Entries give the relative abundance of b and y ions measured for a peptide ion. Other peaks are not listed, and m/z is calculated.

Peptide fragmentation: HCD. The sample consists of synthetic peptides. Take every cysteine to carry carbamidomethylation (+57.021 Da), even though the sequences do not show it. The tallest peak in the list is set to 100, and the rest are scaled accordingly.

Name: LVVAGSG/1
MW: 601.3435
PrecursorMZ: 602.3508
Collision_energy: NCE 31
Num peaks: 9
163.071 11 y2
213.160 100 b2
220.093 16 y3
291.130 17 y4
312.228 55 b3
383.265 13 b4
390.198 21 y5
440.287 6 b5
527.319 3 b6

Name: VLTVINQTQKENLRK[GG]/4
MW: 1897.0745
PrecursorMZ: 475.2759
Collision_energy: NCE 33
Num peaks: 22
213.160 40 b2
261.156 6 y1
314.207 10 b3
413.276 2 b4
417.257 9 y2
451.264 6 y6++
458.248 1 y10+++
515.294 2 y7++
530.341 7 y3
565.817 17 y8++
629.847 17 y9++
644.384 15 y4
686.868 73 y10++
743.410 100 y11++
773.426 26 y5
792.944 18 y12++
843.468 6 y13++
901.521 20 y6
1029.580 12 y7
1130.628 13 y8
1258.686 3 y9
1372.729 1 y10

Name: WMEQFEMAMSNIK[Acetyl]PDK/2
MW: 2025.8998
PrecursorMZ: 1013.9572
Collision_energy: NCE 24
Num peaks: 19
262.140 4 y2
318.127 7 b2
359.193 100 y3
447.170 6 b3
529.298 25 y4
575.228 5 b4
642.382 4 y5
722.297 7 b5
756.425 6 y6
843.457 23 y7
851.339 7 b6
974.498 28 y8
1045.535 31 y9
1176.575 33 y10
1305.618 32 y11
1452.686 24 y12
1580.745 6 y13
1668.722 16 b13
1709.787 8 y14

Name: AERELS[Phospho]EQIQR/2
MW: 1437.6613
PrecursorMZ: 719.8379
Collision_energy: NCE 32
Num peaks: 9
175.119 100 y1
201.087 13 b2
303.178 32 y2
357.188 33 b3
416.262 22 y3
486.231 20 b4
544.320 45 y4
599.315 33 b5
673.363 38 y5

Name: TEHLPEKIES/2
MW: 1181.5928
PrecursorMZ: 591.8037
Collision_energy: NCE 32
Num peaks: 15
106.050 11 y1
231.098 4 b2
235.092 6 y2
368.156 100 b3
474.761 11 b8++
476.271 10 y4
476.759 23 y8++
481.241 44 b4
539.282 10 b9++
702.367 70 y6
707.336 15 b6
815.451 14 y7
835.431 7 b7
948.515 7 b8
952.510 7 y8